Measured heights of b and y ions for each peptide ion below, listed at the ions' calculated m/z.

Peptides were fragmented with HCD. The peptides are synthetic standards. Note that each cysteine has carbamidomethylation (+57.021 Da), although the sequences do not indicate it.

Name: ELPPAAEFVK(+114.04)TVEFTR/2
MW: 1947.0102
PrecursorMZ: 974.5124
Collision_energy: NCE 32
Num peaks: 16
175.12 20 y1
243.13 30 b2
423.24 30 y3
552.28 20 y4
651.35 20 y5
752.39 40 y6
804.92 100 y13++
853.45 999 y14++
994.53 70 y7
1093.60 60 y8
1240.67 80 y9
1369.71 60 y10
1440.75 50 y11
1511.79 30 y12
1608.84 80 y13
1705.89 10 y14

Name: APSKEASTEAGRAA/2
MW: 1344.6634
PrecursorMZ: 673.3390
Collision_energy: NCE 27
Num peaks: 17
169.10 190 b2
256.13 170 b3
374.21 120 y4
384.22 420 b4
445.25 300 y5
513.27 270 b5
545.78 240 y11++
584.30 440 b6
589.29 639 y12++
593.30 340 b12++
628.82 250 b13++
637.82 999 y13++
675.34 270 y7
762.37 589 y8
833.41 719 y9
962.45 939 y10
1177.58 180 y12

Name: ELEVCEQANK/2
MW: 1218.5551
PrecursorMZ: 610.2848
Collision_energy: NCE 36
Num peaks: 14
147.11 350 y1
243.13 390 b2
261.16 360 y2
332.19 450 y3
372.18 170 b3
375.17 70 y6++
460.25 260 y4
471.24 20 b4
589.29 300 y5
749.32 999 y6
848.39 450 y7
959.41 80 b8
977.44 340 y8
1090.52 20 y9

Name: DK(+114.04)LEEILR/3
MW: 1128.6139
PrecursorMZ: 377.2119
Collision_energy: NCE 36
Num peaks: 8
175.12 999 y1
288.20 849 y2
358.17 170 b2
401.29 669 y3
471.26 130 b3
530.33 799 y4
659.37 410 y5
772.46 150 y6

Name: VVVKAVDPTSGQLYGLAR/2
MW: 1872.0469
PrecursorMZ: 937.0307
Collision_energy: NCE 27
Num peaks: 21
175.12 37 y1
199.14 123 b2
246.16 25 y2
298.21 86 b3
416.26 49 y4
497.34 271 b5
579.32 37 y5
596.41 271 b6
692.41 12 y6
711.44 728 b7
788.43 284 y15++
837.96 234 y16++
877.49 37 y8
887.50 25 y17++
964.52 25 y9
1065.57 25 y10
1162.62 999 y11
1277.65 333 y12
1376.72 210 y13
1447.75 197 y14
1575.85 12 y15

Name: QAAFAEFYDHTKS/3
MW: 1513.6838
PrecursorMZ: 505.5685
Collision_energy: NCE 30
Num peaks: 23
106.05 420 y1
136.07 639 imm. Y
200.10 220 b2
234.14 150 y2
236.63 90 y4++
271.14 140 b3
294.14 40 y5++
335.19 210 y3
375.67 170 y6++
418.21 50 b4
449.21 609 y7++
472.25 370 y4
489.25 70 b5
513.73 310 y8++
549.25 999 y9++
587.28 500 y5
618.29 70 b6
622.78 420 y10++
658.30 250 y11++
750.34 719 y6
897.41 659 y7
1026.45 230 y8
1097.49 200 y9

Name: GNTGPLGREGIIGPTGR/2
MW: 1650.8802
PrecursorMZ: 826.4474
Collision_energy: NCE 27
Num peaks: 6
175.12 500 y1
470.24 500 b10++
487.26 999 y5
770.45 999 y8
882.44 500 b9
1165.63 999 b12

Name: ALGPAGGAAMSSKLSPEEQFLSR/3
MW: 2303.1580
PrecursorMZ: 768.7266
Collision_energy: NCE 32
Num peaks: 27
175.12 70 y1
185.13 230 b2
242.15 170 b3
262.15 70 y2
503.25 310 y8++
522.30 80 y4
546.77 60 y9++
650.36 150 y5
667.36 60 y11++
754.39 210 y13++
763.39 110 b17++
779.40 210 y6
819.91 230 y14++
855.43 350 y15++
890.95 230 y16++
891.94 150 b19++
908.45 100 y7
919.46 400 y17++
947.97 999 y18++
983.49 569 y19++
1005.50 829 y8
1032.01 230 y20++
1060.53 749 y21++
1092.53 699 y9
1205.62 360 y10
1420.74 110 y12
1507.78 90 y13

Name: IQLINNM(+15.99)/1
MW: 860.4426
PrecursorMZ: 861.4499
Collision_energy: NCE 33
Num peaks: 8
166.05 90 y1
242.15 999 b2
280.10 250 y2
355.23 779 b3
394.14 290 y3
468.32 40 b4
507.22 70 y4
620.31 30 y5